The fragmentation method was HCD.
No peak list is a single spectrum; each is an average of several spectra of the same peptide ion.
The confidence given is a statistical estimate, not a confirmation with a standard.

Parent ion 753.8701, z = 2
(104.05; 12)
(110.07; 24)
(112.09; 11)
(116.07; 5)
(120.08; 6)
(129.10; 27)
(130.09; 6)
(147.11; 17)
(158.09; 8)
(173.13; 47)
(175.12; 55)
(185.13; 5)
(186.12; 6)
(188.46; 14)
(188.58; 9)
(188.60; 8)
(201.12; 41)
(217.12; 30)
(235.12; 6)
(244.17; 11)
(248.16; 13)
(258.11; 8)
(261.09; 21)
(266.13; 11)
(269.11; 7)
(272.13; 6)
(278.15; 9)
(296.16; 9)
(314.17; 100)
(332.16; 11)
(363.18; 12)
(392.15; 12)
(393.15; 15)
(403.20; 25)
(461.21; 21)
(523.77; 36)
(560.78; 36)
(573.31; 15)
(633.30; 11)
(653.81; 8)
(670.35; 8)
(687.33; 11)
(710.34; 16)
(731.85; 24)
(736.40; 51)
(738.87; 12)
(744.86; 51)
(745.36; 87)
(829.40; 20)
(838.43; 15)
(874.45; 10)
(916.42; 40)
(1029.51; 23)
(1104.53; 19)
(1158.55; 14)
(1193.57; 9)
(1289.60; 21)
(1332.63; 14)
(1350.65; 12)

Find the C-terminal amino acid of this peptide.
The residue is arginine (R).

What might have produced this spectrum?
SIMELSGRTENNR - firm, 99%

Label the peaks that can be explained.
mz,ion
745.36,precursor-NH3^2
175.12,y1
744.86,precursor-H2O^2
173.13,a2
201.12,b2
916.42,y8-NH3
523.77,y9^2
403.20,y3
1029.51,y9-NH3
461.21,b4
261.09,ME internal
1289.60,y11-NH3
829.40,y7-NH3
1104.53,b10
1332.63,b12
1158.55,y10-NH3
104.05,immonium M
633.30,y5
112.09,immonium R-NH3
332.16,b3
874.45,b8
158.09,y1-NH3
653.81,y11^2
272.13,y2-NH3